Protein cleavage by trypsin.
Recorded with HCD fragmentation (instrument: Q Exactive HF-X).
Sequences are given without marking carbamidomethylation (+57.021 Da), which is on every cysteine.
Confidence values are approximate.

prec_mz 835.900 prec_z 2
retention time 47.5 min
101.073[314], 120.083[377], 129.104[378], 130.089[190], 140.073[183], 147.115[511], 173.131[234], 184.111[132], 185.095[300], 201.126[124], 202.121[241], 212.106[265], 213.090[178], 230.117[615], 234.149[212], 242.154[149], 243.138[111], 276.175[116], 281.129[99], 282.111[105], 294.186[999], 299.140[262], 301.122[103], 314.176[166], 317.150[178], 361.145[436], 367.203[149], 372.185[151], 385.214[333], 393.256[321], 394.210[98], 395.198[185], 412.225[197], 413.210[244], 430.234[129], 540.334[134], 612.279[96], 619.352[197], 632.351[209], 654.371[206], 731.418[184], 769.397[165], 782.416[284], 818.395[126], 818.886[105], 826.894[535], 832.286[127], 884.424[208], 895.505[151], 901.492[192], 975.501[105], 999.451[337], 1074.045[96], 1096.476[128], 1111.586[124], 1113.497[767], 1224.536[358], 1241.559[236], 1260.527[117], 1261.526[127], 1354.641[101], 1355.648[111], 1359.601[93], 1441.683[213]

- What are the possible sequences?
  {"QTSLQNDDDNFVFK": 0.99}

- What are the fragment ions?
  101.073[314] [a1], 120.083[377] [F immonium], 129.104[378] [y1-H2O], 130.089[190] [y1-NH3], 140.073[183] [none], 147.115[511] [y1], 173.131[234] [SL-CO internal], 184.111[132] [none], 185.095[300] [none], 201.126[124] [SL internal], 202.121[241] [a2], 212.106[265] [b2-H2O], 213.090[178] [b2-NH3], 230.117[615] [b2], 234.149[212] [none], 242.154[149] [LQ internal], 243.138[111] [none], 276.175[116] [y2-H2O], 281.129[99] [none], 282.111[105] [none], 294.186[999] [y2], 299.140[262] [b3-H2O], 301.122[103] [none], 314.176[166] [none], 317.150[178] [b3], 361.145[436] [none], 367.203[149] [none], 372.185[151] [none], 385.214[333] [none], 393.256[321] [y3], 394.210[98] [none], 395.198[185] [none], 412.225[197] [b4-H2O], 413.210[244] [b4-NH3], 430.234[129] [b4], 540.334[134] [none], 612.279[96] [y10-H2O^2], 619.352[197] [none], 632.351[209] [none], 654.371[206] [y5], 731.418[184] [none], 769.397[165] [y6], 782.416[284] [none], 818.395[126] [none], 818.886[105] [none], 826.894[535] [precursor-H2O^2], 832.286[127] [none], 884.424[208] [y7], 895.505[151] [none], 901.492[192] [none], 975.501[105] [none], 999.451[337] [y8], 1074.045[96] [none], 1096.476[128] [y9-NH3], 1111.586[124] [none], 1113.497[767] [y9], 1224.536[358] [y10-NH3], 1241.559[236] [y10], 1260.527[117] [b11-H2O], 1261.526[127] [b11-NH3], 1354.641[101] [y11], 1355.648[111] [y11 iso1], 1359.601[93] [b12-H2O], 1441.683[213] [y12]

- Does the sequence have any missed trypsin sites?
  No.

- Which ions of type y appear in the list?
  y1, y2, y3, y5, y6, y7, y8, y9, y10, y11 and y12.

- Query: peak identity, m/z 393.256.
  m/z 393.256: y3, the last 3 residues (VFK), charge 1+.

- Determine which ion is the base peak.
  Assignment for m/z 294.186: y2, i.e. the last 2 residues (FK), charge 1+.